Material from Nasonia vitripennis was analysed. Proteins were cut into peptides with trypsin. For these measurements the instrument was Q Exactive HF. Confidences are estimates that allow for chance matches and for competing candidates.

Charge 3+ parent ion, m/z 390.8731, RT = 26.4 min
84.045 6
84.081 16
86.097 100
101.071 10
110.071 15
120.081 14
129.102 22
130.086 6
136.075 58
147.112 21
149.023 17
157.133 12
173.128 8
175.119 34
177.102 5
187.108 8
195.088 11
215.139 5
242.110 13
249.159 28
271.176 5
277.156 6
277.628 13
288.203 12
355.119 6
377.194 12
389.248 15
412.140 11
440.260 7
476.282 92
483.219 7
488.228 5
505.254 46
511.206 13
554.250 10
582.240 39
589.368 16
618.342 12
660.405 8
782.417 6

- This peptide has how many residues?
  Peptide length = 11 residues.

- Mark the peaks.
  86.097 imm L/I | 110.071 imm H | 175.119 y_1+ | 195.088 b_2+ | 215.139 int(TI) | 271.176 y_2-NH3+ | 288.203 y_2+ | 355.119 b_3+ | 389.248 y_3+ | 412.140 b_4+ | 476.282 y_4+ | 511.206 b_5+ | 554.250 a_6+ | 582.240 b_6+ | 589.368 y_5+ | 660.405 y_6+

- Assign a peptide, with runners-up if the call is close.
  GHC(cam)GVAISTIR
Match confidence: 99%

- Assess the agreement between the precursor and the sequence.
  From the calculated m/z, 390.8731, an error of 0.0 ppm follows.

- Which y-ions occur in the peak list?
  y1, y2, y3, y4, y5 and y6.

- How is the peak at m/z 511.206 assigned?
  The peak at m/z 511.206 is the ion b_5+, which here means the first 5 residues (GHCGV), charge 1+.

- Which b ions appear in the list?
  b2, b3, b4, b5 and b6.